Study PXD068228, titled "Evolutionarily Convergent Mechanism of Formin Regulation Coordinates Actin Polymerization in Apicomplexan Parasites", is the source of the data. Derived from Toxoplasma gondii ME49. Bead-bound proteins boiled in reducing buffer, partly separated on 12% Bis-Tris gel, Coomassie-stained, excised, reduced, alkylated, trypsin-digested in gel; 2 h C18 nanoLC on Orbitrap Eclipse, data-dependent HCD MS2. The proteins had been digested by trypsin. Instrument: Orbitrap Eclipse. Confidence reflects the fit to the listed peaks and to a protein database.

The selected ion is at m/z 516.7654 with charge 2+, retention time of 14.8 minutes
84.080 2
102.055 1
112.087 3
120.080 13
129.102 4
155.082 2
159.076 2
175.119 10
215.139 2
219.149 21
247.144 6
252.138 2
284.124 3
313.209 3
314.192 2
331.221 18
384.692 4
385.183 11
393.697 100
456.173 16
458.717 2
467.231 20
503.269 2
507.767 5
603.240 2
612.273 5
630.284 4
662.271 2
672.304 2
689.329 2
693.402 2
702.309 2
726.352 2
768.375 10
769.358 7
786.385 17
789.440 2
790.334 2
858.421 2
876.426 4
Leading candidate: VFPGEGDRR
Confidence in the match: 0.99
Modifications: none | Formula: C44H69N15O14 | Theoretical neutral mass: 1031.5148 Da | Backbone bonds with an ion: 6 of 8 | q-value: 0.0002 | Organism: Toxoplasma gondii | Observed mass: 1031.516 Da | Order not shown by the fragments: G4-E5, G6-D7
Explained peaks:
393.697,y7(2+)
219.149,a2
467.231,y8(2+)
331.221,y2
786.385,y7
456.173,internal PGEGD
120.080,Imm-F
385.183,y7-NH3(2+)
175.119,y1
768.375,y7-H2O
769.358,y7-NH3
247.144,b2
612.273,internal PGEGDR
384.692,y7-H2O(2+)
313.209,y2-H2O
284.124,internal PGE
112.087,Imm-R-NH3
672.304,y6-NH3
689.329,y6
702.309,b7
155.082,internal PG
503.269,y4
252.138,y4(2+)
314.192,y2-NH3
458.717,y8-NH3(2+)
102.055,Imm-E